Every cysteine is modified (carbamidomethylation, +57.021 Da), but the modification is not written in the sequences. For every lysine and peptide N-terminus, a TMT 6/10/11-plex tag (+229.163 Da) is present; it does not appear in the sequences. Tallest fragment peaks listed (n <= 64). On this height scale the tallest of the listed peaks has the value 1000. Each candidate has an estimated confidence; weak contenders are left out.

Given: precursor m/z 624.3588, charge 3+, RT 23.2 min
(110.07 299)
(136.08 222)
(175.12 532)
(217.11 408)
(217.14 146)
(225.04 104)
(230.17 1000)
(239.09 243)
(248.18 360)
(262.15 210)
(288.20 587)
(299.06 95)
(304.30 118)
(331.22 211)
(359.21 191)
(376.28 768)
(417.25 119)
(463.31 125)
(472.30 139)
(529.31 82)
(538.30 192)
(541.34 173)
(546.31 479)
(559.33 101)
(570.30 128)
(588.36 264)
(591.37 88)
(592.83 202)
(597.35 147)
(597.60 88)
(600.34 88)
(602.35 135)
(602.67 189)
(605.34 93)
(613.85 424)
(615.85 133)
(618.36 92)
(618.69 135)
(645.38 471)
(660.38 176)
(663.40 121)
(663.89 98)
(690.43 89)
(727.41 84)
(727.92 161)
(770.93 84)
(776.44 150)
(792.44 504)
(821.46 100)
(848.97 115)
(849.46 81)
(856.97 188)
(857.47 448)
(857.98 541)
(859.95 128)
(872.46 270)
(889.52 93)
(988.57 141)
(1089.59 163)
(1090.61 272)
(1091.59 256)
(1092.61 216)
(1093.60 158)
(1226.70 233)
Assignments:
mz,ion
175.12,y1
288.20,y2
417.25,y3
1226.70,y8
613.85,y8++
727.41,y11++
770.93,y12++
331.22,b1
546.31,b4
645.38,b5
663.40,b9++
727.92,b10++
792.44,b11++
848.97,b12++
605.34,y8-NH3++
821.46,b7-H2O
618.36,precursor-H2O+++
618.69,precursor-NH3+++
230.17,intact tag
Best candidate: TSGAVPPKEEELR (confidence 99%)
Modified residues: only the fixed ones
Formula: C76[13C]8H141N19[15N]2O26
Explained intensity: 38%
Bond coverage: 8 of 12
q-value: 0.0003
Taxon: Rattus norvegicus
Observed mass: 1870.055 Da
Order taken from the database: G3-A4, P6-E9

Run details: The analysed material came from Rattus norvegicus. Experimental condition: material: adenohypophysis; multiplexed conditions: negative control and GnRH (gonadorelin) treated. Digestion: trypsin. Recorded with HCD fragmentation (instrument: Q Exactive HF).